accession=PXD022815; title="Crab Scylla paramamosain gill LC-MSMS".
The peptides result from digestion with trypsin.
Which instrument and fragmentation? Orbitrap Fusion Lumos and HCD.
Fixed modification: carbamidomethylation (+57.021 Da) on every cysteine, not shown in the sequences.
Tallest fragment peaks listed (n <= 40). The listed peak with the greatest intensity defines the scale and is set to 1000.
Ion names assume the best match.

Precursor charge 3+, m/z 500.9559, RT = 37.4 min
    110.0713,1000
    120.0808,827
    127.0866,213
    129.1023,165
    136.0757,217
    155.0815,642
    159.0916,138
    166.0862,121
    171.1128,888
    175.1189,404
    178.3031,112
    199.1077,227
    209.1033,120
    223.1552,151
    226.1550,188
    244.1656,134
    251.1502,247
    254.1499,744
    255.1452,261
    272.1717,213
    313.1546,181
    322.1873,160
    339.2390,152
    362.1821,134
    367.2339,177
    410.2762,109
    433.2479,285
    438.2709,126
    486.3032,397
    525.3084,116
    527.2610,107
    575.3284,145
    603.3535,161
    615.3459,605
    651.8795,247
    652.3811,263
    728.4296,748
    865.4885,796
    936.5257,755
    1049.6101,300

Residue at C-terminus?
Arginine, symbol R.

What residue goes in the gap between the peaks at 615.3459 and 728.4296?
Peak-to-peak difference 113.0837; matches leucine or isoleucine (L/I), residue mass 113.0841.

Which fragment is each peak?
y(1)+ (175.1189) | y(2)+ (272.1717) | y(4)+ (486.3032) | y(5)+ (615.3459) | y(6)+ (728.4296) | y(7)+ (865.4885) | y(7)++ (433.2479) | y(8)+ (936.5257) | y(9)+ (1049.6101) | y(9)++ (525.3084) | y(11)++ (603.3535) | y(12)++ (651.8795) | b(2)+ (199.1077) | y(2)-NH3+ (255.1452) | a(2)+ (171.1128) | int PG-CO (127.0866) | int PG (155.0815) | int AH (209.1033) | int HL-CO (223.1552) | int HL (251.1502) | int PGV (254.1499) | int LAH (322.1873) | int PGVL (367.2339) | int PGVLA (438.2709) | int PGVLAH (575.3284) | immonium H (110.0713) | y(12)++ 13C (652.3811)

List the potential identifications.
1. TPPGVLAHLETLPR (confidence 99%)

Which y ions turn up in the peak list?
y1, y2, y4, y5, y6, y7, y8, y9, y11 and y12.

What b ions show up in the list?
b2.

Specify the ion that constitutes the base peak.
m/z 110.0713 is assigned as immonium H, that is, the immonium ion of histidine.

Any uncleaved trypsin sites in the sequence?
Zero missed sites.